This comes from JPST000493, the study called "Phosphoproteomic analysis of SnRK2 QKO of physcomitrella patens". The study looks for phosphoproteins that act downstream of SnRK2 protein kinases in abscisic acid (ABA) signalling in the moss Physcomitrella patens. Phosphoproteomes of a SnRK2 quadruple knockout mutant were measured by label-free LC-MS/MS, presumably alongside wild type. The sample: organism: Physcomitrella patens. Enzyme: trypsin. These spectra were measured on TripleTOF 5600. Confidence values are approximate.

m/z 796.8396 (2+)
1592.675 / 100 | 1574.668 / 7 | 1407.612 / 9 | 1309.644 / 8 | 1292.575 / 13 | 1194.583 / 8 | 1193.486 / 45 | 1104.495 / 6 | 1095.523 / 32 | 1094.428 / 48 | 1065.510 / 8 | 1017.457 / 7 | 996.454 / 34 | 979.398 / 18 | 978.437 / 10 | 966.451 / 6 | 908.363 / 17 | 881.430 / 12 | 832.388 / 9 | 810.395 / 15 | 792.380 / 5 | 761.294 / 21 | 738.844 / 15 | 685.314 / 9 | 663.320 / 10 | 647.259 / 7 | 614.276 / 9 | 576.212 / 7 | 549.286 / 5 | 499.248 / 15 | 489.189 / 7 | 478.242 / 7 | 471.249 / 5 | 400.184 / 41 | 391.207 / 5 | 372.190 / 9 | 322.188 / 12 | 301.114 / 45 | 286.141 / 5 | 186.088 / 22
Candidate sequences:
1) NADVVDAFNASS(ph)FR (0.98)
Calculated monoisotopic mass: 1591.6668 Da
Precursor mass error: -1.4 ppm
Explained intensity: 90%
Backbone bonds with an ion: 11 of 13
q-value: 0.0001
Order taken from the database: N1-A2, F13-R14
Peak assignments: y2 322.188; y3 489.189; y4 576.212; y5 647.259; y6 761.294; y7 908.363; y8 979.398; y9 1094.428; y10 1193.486; y11 1292.575; y12 1407.612; b2 186.088; b3 301.114; b4 400.184; b5 499.248; b6 614.276; b7 685.314; b8 832.388; b10 1017.457; b11 1104.495; y3-H3PO4 391.207; y4-H3PO4 478.242; y5-H3PO4 549.286; y6-H3PO4 663.320; y7-H3PO4 810.395; y8-H3PO4 881.430; y9-H3PO4 996.454; y10-H3PO4 1095.523; y11-H3PO4 1194.583; a4 372.190; precursor 1592.675; internal-ADV 286.141